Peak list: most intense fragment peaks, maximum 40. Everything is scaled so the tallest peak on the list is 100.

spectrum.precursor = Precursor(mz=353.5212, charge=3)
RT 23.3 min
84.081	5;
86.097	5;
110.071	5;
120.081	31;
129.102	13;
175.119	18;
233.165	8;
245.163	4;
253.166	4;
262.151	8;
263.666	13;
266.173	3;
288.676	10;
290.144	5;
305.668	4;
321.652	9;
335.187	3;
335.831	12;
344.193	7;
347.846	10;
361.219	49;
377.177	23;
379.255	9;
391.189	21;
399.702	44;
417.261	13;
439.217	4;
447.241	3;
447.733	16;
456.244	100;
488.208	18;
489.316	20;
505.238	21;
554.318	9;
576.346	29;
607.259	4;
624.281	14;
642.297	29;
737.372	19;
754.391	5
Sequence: FIRHQSDR [99%]
Mods: none
Elemental formula: C45H71N17O13
Calculated monoisotopic mass: 1057.5417 Da
Mass error: +0.0 ppm
Matched intensity: 64%
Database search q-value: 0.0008
Peak assignments:
* 175.119 = y1
* 290.144 = y2
* 377.177 = y3
* 505.238 = y4
* 642.297 = y5
* 321.652 = y5(2+)
* 399.702 = y6(2+)
* 456.244 = y7(2+)
* 417.261 = b3
* 554.318 = b4
* 488.208 = y4-NH3
* 624.281 = y5-H2O
* 391.189 = y6-NH3(2+)
* 447.241 = y7-H2O(2+)
* 447.733 = y7-NH3(2+)
* 233.165 = a2
* 347.846 = precursor-NH3(3+)
* 86.097 = L/I immonium
* 110.071 = H immonium
* 120.081 = F immonium

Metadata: The origin of the sample is Mus musculus. Recorded for this sample: strain: CBB6F1; material: mandible (dentary); genotype: wild type; treatment: post-mortem at 21 °C; time: 24 h post-mortem. Proteins were digested with trypsin. Instrument of acquisition: Q Exactive.